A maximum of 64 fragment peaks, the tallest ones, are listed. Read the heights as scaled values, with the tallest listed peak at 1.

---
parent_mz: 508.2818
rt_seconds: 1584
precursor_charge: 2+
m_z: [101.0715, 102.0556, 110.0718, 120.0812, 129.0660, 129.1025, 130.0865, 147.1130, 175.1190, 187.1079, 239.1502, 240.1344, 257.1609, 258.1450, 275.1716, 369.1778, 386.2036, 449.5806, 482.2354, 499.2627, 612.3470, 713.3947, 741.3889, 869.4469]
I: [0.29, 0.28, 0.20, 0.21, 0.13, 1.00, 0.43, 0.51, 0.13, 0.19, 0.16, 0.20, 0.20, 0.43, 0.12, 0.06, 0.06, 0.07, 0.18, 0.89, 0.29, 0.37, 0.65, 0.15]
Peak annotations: y1 +K at 147.1130 | y2 +Q at 275.1716 | b4 at 499.2627 | b5 +L at 612.3470 | b6 +E at 741.3889 | b7 +Q at 869.4469 | y1-H2O at 129.1025 | y1-NH3 at 130.0865 | y2-H2O at 257.1609 | y2-NH3 at 258.1450 | y3-H2O at 386.2036 | b2-NH3 at 239.1502 | b4-NH3 at 482.2354 | a6 at 713.3947 | immonium Q at 101.0715 | immonium E at 102.0556
Suggested sequence: RVQDLEQK
Assignment confidence: 80%
Also possible: none close
Measured neutral mass: 1014.549 Da

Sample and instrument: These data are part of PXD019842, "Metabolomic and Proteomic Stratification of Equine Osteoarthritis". The sample under study is from Equus caballus. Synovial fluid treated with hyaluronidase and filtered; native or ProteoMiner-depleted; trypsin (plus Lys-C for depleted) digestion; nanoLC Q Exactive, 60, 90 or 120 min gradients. Sample conditions: material: synovial fluid; extract: ProteoMiner depleted. Protease for the digest: trypsin. Spectrometer: Q Exactive.